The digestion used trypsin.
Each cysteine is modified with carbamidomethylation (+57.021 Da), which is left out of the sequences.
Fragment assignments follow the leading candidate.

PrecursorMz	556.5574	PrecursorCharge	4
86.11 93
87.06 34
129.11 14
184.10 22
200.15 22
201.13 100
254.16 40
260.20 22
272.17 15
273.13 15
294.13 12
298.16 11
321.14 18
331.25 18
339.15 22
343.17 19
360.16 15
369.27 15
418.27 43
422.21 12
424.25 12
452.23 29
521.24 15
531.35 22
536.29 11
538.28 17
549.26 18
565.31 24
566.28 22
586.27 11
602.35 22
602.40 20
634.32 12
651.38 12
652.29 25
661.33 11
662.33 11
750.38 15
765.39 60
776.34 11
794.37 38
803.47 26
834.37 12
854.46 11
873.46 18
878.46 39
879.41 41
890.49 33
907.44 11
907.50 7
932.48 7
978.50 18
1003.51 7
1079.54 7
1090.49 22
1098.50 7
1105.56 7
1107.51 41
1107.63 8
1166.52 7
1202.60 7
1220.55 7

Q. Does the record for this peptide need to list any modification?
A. No, none to report.

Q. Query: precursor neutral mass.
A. 2222.200 Da, where the mass equals 4 times (m/z − 1.00728).

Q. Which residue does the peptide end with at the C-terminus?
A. That is lysine (K).

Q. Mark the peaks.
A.
m/z 260.20: y2 +LK
m/z 418.27: y4 +SA
m/z 531.35: y5 +I
m/z 602.40: y6 +A
m/z 803.47: y8 +SN
m/z 890.49: y9 +S
m/z 343.17: b3 +DLN
m/z 794.37: b7
m/z 907.44: b8 +I
m/z 978.50: b9 +A
m/z 1107.51: b10 +E
m/z 873.46: y9-17
m/z 932.48: y18-17^2+
m/z 776.34: b7-18
m/z 1090.49: b10-17
m/z 1202.60: b11-18
m/z 201.13: a2
m/z 1079.54: a10

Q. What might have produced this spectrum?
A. DLNLSNHIAEILSSNAISALK
Probability correct: 0.99

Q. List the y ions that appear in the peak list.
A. y2, y4, y5, y6, y8 and y9.